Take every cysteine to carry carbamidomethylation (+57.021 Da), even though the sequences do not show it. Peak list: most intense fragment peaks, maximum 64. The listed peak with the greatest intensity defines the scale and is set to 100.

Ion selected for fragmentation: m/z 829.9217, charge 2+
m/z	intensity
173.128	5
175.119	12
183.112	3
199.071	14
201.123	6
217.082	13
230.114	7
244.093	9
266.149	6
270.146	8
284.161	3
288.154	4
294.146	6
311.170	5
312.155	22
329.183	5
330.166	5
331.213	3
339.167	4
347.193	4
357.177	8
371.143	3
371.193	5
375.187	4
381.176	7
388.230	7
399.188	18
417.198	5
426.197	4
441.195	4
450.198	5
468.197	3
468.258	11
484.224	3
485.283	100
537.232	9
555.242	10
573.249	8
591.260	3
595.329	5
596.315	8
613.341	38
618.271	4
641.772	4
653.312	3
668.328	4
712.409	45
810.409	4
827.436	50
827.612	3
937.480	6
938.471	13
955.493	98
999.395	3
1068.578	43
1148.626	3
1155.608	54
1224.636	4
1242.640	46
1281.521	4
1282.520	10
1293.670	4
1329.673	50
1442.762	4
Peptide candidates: {"ESLSSSIQDVQPGGVR": "firm"}
Modified residues: none
Chemical formula: C68H115N21O27
Error: +1.0 ppm
Intensity explained: 85%
Cleavages seen: 13 of 15
Source protein: Omega secalin, putative (TGME49_231960, S8EZU9)
Organism: Toxoplasma gondii
Order not shown by the fragments: E1-S2, G14-V15
Assignments: 173.13 -> int SL-CO | 175.12 -> y1 | 183.11 -> int SL-H2O | 199.07 -> b2-H2O | 201.12 -> int SL | 217.08 -> b2 | 244.09 -> int QD | 270.15 -> int SLS-H2O | 288.15 -> int SLS | 311.17 -> int PGGV | 312.16 -> b3-H2O | 329.18 -> int SIQ | 330.17 -> b3 | 331.21 -> y3 | 357.18 -> int IQD | 375.19 -> int SLSS | 388.23 -> y4 | 399.19 -> b4-H2O | 417.20 -> b4 | 468.26 -> y5-NH3 | 485.28 -> y5 | 573.25 -> b6-H2O | 591.26 -> b6 | 596.32 -> y6-NH3 | 613.34 -> y6 | 712.41 -> y7 | 810.41 -> y8-NH3 | 827.44 -> y8 | 937.48 -> y9-H2O | 938.47 -> y9-NH3 | 955.49 -> y9 | 1068.58 -> y10 | 1155.61 -> y11 | 1224.64 -> y12-H2O | 1242.64 -> y12 | 1329.67 -> y13 | 1442.76 -> y14

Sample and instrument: Material from Toxoplasma gondii ME49 was analysed. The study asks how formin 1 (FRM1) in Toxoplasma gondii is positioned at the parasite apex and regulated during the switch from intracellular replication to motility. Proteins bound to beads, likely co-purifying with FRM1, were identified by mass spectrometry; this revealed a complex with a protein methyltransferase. Experimental condition: strain: ME49; extract: in-gel tryptic digest. The protein sample was treated with trypsin for digestion. Measured on Orbitrap Eclipse.